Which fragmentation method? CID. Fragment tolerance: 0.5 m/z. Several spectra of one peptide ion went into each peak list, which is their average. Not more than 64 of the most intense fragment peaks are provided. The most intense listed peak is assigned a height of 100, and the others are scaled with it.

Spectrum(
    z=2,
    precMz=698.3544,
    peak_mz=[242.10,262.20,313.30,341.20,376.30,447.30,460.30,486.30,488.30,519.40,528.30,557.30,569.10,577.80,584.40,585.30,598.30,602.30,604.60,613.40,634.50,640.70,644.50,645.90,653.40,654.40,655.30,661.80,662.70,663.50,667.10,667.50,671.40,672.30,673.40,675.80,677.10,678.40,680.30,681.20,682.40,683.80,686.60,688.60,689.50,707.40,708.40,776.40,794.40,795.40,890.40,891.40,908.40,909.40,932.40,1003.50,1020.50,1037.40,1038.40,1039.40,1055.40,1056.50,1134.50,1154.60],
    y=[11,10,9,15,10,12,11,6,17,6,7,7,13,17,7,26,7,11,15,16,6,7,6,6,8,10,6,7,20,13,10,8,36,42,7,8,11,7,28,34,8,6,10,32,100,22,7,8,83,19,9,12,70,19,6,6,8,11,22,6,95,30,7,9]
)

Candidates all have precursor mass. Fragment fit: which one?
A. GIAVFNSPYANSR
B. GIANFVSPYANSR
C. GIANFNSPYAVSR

A
Ion matches (b and y): 18 for A, 13 for B and 7 for C.

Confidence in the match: very high
Fragment matches:
ion	m/z
p-H2O(2+)	689.50
y9	1055.40
y7	794.40
y8	908.40
b7-H2O	671.40
y9 iso1	1056.50
b6-NH3	585.30
y6	707.40
y8 iso1	909.40
y7 iso1	795.40
b5	488.30
y10(2+)	577.80
y11(2+)	613.40
b4	341.20
y8-NH3	891.40
y4	447.30
a5	460.30
b6	602.30
b3	242.10
y3	376.30
y2	262.20
a4	313.30
y10	1154.60
y8-H2O	890.40
b10	1020.50
y7-H2O	776.40
b6-H2O	584.40
y6 iso1	708.40
b11	1134.50
y9(2+)	528.30
y9-H2O(2+)	519.40
b10-NH3	1003.50
b9-NH3	932.40